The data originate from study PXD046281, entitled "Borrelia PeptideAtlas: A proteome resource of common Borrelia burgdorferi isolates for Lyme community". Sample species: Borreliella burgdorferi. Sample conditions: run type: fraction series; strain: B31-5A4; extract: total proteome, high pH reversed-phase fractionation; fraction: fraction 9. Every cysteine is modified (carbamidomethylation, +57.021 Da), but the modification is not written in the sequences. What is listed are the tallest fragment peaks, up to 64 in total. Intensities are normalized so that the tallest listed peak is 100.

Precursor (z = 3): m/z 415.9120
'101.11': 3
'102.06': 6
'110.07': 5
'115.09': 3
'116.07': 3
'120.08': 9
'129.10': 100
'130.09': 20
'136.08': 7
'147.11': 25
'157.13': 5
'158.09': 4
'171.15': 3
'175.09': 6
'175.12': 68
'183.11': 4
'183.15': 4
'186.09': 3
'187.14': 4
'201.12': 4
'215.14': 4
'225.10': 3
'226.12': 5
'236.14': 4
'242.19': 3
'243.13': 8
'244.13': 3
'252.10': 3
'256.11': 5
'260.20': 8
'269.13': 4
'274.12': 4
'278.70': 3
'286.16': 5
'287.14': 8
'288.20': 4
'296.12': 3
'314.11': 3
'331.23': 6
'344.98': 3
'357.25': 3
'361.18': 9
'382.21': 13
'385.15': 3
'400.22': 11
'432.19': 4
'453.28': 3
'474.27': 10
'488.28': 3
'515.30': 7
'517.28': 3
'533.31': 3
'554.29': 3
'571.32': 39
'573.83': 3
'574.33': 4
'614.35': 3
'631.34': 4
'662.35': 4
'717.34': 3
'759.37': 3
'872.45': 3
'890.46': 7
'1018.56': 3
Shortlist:
  VKKDIEW[+15.9949]AIK (0.99)
Elemental formula: C58H96N14O16
Calculated mass: 1244.7129 Da
Error: +1.0 ppm
Cleavages seen: 8 of 9
Peak identities:
101.11: immonium K
102.06: immonium E
129.10: y1-H2O
130.09: y1-NH3
147.11: y1
242.19: y2-H2O
260.20: y2
331.23: y3
453.28: b4-H2O
515.30: y4-H2O
533.31: y4
573.83: y9(2+)
662.35: y5
872.45: y7-H2O
890.46: y7
1018.56: y8